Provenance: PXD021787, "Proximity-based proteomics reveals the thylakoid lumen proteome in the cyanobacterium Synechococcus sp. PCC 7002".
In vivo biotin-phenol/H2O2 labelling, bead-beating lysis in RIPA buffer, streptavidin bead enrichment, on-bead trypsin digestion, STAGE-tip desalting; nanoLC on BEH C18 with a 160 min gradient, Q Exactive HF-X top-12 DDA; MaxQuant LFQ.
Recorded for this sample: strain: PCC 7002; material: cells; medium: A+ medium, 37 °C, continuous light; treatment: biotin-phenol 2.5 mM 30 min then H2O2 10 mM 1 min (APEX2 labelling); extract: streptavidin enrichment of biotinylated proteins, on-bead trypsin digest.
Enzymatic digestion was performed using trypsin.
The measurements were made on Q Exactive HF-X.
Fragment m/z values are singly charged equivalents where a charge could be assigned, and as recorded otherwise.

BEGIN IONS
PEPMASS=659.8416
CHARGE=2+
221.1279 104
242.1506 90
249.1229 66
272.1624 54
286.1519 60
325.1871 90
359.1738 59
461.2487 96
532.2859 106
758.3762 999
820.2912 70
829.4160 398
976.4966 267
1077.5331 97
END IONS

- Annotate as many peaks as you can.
  y4+ (461.2487); y5+ (532.2859); y7+ (758.3762); y8+ (829.4160); y9+ (976.4966); y10+ (1077.5331); b3+ (242.1506); y2-NH3+ (286.1519); b4-H2O+ (325.1871); internal-TF-CO (221.1279); internal-TF (249.1229); internal-GLT (272.1624)

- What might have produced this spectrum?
  1) AGLTFAPEAGTQR (secure, 99%)